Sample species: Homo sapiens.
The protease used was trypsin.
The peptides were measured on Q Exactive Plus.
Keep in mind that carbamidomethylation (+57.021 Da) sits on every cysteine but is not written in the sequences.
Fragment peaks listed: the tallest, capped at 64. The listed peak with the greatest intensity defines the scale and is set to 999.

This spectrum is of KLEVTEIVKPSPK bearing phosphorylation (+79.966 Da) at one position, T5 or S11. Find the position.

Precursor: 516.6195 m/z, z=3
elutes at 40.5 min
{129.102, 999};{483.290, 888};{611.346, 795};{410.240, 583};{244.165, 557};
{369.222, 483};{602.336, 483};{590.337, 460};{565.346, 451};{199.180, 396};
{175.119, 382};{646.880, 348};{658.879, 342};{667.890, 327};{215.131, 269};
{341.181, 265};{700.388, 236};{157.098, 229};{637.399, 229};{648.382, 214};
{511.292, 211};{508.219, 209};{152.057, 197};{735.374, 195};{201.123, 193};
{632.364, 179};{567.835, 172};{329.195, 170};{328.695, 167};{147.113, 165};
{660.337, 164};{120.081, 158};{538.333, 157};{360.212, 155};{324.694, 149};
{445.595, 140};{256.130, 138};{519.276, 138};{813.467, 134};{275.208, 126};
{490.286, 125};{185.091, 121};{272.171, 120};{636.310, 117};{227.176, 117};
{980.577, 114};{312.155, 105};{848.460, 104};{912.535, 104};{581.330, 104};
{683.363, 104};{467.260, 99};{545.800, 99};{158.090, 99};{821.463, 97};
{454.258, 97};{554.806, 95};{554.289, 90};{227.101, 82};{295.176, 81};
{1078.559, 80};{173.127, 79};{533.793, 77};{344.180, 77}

The modified residue is S11: KLEVTEIVKPS(+79.97)PK. Putting the modification on S11 matches y4 at 508.219, b6 at 700.388 and y6 at 735.374; putting it on T5 does not.

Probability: 99%
Identified fragments: 129.10 y1-H2O, 147.11 y1, 157.10 y3-H3PO4++, 244.17 y2, 344.18 internal TEI, 410.24 y4-H3PO4, 508.22 y4, 538.33 y5-H3PO4, 636.31 y5, 637.40 y6-H3PO4, 683.36 b6-NH3, 700.39 b6, 735.37 y6, 813.47 b7, 848.46 y7, 912.54 b8, 980.58 y9-H3PO4, 1078.56 y9